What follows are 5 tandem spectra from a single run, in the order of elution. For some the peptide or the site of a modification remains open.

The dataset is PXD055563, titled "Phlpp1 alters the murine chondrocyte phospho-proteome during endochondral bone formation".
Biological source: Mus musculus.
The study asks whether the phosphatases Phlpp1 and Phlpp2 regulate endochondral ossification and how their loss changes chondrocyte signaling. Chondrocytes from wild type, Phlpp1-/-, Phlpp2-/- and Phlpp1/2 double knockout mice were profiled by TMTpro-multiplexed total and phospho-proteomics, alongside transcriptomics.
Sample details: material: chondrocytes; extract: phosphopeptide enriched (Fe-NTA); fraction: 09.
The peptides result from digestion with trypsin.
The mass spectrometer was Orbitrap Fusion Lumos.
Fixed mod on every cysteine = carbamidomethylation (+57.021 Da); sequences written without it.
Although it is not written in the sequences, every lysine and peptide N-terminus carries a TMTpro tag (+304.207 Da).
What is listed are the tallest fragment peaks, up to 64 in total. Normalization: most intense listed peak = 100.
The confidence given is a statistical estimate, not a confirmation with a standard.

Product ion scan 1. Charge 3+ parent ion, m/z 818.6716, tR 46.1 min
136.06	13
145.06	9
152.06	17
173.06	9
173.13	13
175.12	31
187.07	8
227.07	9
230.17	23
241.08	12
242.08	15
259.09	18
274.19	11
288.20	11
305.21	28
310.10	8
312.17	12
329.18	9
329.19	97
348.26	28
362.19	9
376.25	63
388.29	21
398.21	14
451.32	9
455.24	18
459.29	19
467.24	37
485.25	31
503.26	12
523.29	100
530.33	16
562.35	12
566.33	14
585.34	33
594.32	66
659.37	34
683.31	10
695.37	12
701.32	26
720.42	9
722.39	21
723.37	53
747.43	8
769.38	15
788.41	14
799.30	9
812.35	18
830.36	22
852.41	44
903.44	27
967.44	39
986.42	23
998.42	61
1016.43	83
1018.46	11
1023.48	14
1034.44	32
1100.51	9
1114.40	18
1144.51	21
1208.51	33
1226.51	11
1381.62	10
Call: AM[+15.9949]AEEDN[+0.9840]GSIGEETDS[+79.9663]SPGR as its M+1 isotope
Confidence: probable, 90%
Explained intensity: 65%
Labelled peaks: int(GS) = 145.06, int(N[+0.9840]G) = 173.06, y1 = 175.12, int(GE) = 187.07, int(EE-H2O) = 241.08, int(EE) = 259.09, whole tag = 305.21, y3-NH3 = 312.17, y3 = 329.19, a1 = 348.26, b1 = 376.25, y4-H2O = 398.21, b2-CH4SO = 459.29, y5-H3PO4 = 485.25, b2 = 523.29, b3-CH4SO = 530.33, a3 = 566.33, b3 = 594.32, b4-CH4SO = 659.37, a4 = 695.37, y7-H3PO4 = 701.32, b4 = 723.37, b5-CH4SO = 788.41, y7 = 799.30, y8-H3PO4 = 830.36, b5 = 852.41, b6-CH4SO = 903.44, b6 = 967.44, y10-H3PO4 = 1016.43, b7-CH4SO = 1018.46, y10 = 1114.40, b9-H2O = 1208.51, b9 = 1226.51

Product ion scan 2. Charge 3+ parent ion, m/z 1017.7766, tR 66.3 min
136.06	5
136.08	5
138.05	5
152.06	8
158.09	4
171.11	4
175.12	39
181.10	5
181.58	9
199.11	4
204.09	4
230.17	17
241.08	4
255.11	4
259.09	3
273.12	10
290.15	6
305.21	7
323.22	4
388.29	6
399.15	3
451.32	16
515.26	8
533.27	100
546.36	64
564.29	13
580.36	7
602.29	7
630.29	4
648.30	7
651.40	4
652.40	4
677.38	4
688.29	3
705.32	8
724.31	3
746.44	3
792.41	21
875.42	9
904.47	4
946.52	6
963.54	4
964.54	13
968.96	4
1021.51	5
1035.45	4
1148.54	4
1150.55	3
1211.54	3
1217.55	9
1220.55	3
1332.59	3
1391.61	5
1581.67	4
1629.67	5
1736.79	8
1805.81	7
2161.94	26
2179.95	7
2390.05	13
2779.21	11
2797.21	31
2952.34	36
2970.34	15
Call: GSDLDTQEEGERDS[+79.9663]LCGLGN[+0.9840]GSVDR
Confidence: probable, 90%
Explained intensity: 52%
Labelled peaks: y1-NH3 = 158.09, int(GL) = 171.11, y1 = 175.12, int(EE-H2O) = 241.08, int(EE) = 259.09, y2-NH3 = 273.12, y2 = 290.15, whole tag = 305.21, y5-H2O = 515.26, y5 = 533.27, b3 = 564.29, y6-H2O = 630.29, y6 = 648.30, b4 = 677.38, y7-NH3 = 688.29, y7 = 705.32, b5 = 792.41, y9 = 875.42, b7 = 1021.51, y10 = 1035.45, y11 = 1148.54, b8 = 1150.55, y12-H3PO4 = 1217.55, y13-H3PO4 = 1332.59, b13 = 1736.79, b14-H3PO4 = 1805.81, y20-H3PO4 = 2161.94, y22-H3PO4 = 2390.05, b24-H3PO4 = 2779.21

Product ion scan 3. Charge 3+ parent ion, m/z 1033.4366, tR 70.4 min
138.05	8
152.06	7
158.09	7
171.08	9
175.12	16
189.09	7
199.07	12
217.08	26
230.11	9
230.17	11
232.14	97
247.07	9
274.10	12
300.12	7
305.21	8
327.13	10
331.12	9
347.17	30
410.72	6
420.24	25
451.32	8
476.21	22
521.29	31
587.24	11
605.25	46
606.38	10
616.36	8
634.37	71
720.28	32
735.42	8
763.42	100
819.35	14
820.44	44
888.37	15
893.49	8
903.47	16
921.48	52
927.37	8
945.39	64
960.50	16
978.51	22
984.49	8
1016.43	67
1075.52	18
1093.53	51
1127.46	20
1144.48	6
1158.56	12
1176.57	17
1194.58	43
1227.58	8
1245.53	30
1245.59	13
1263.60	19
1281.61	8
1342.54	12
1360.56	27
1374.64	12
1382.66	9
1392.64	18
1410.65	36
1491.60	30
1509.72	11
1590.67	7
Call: DTLEGTGDTSEVMDT[+79.9663]QAGSVDEEN[+0.9840]GR
Confidence: probable, 90%
Explained intensity: 89%
Labelled peaks: y1-NH3 = 158.09, int(TS-H2O) = 171.08, y1 = 175.12, int(TS) = 189.09, int(DT-H2O) = 199.07, int(DT) = 217.08, y2 = 232.14, int(MD) = 247.07, int(TGD) = 274.10, whole tag = 305.21, int(GTGD) = 331.12, y3 = 347.17, b1 = 420.24, y4 = 476.21, b2 = 521.29, y5-H2O = 587.24, y5 = 605.25, a3 = 606.38, b3-H2O = 616.36, b3 = 634.37, y6 = 720.28, a4 = 735.42, b4 = 763.42, y7 = 819.35, b5 = 820.44, y8-H2O = 888.37, a6 = 893.49, b6-H2O = 903.47, b6 = 921.48, y9-H2O = 945.39, b7-H2O = 960.50, b7 = 978.51, y10-H2O = 1016.43, b8-H2O = 1075.52, b8 = 1093.53, y11-H2O = 1144.48, b9-H2O = 1176.57, b9 = 1194.58, y12-H3PO4 = 1245.53, b10-H2O = 1263.60, b10 = 1281.61, y13-H3PO4 = 1360.56, a11 = 1382.66, b11-H2O = 1392.64, b11 = 1410.65, y14-H3PO4 = 1491.60, b12 = 1509.72, y15-H3PO4 = 1590.67

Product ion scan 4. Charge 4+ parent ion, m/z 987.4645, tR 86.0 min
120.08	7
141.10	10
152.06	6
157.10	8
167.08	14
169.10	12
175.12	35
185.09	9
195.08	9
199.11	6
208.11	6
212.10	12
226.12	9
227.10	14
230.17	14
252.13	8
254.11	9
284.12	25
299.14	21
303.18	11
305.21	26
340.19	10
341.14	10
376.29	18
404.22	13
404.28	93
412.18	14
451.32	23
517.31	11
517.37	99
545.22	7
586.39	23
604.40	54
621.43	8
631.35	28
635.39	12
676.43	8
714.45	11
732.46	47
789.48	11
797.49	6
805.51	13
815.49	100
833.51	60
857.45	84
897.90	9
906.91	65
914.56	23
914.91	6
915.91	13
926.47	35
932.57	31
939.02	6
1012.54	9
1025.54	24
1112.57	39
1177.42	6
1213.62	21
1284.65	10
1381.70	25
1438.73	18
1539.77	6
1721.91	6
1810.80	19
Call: VLSQTVPSSGTNGVSM[+15.9949]PADCTGPATSVS[+79.9663]PENLTQR as its M+1 isotope
Confidence: confident, 99%
Explained intensity: 77%
Labelled peaks: int(PA-CO) = 141.10, int(GV) = 157.10, int(PS-H2O) = 167.08, int(PA) = 169.10, y1 = 175.12, int(PS) = 185.09, int(PE-CO) = 199.11, int(GPA) = 226.12, int(PE) = 227.10, int(PAD) = 284.12, y2 = 303.18, whole tag = 305.21, int(PEN) = 341.14, a1 = 376.29, y3 = 404.22, b1 = 404.28, y4 = 517.31, b2 = 517.37, b3-H2O = 586.39, b3 = 604.40, y5 = 631.35, b4-H2O = 714.45, b4 = 732.46, a5 = 805.51, b5-H2O = 815.49, b5 = 833.51, y7 = 857.45, b6-H2O = 914.56, y8-H3PO4 = 926.47, b6 = 932.57, y9-H3PO4 = 1025.54, y10-H3PO4 = 1112.57, y11-H3PO4 = 1213.62, y12-H3PO4 = 1284.65, y13-H3PO4 = 1381.70, y14-H3PO4 = 1438.73, y15-H3PO4 = 1539.77

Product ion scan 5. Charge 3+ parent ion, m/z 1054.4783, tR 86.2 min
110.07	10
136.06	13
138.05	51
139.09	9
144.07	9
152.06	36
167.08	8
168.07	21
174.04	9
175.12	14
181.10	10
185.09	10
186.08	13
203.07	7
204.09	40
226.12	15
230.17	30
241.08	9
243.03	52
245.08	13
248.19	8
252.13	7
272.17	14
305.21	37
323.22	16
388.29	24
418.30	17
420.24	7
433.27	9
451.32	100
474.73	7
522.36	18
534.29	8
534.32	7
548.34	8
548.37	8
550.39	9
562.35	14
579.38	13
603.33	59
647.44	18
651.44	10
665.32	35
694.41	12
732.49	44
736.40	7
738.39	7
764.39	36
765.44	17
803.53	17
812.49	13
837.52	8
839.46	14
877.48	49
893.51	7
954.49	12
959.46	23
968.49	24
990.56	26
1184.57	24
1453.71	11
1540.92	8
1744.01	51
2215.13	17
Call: DNMVLIDS[+79.9663]DDESDSGMASQADQK as its M+2 isotope
Confidence: possible, 45%
Competing matches: DNMVLIDSDDESDSGMAS[+79.9663]QADQK as its M+2 isotope - possible, 40%; DNMVLIDSDDES[+79.9663]DSGMASQADQK as its M+2 isotope - unlikely, 5%; DNMVLIDSDDESDS[+79.9663]GMASQADQK as its M+2 isotope - unlikely, 5%
Positional isomers that this scan does not fully resolve.
Labelled peaks (first sequence): whole tag = 305.21, b1 = 420.24, y1 = 451.32, b2 = 534.29, y2-NH3 = 562.35, y2 = 579.38, b3 = 665.32, y3 = 694.41, a4 = 736.40, b4 = 764.39, y4 = 765.44, b5 = 877.48, y5 = 893.51, b6 = 990.56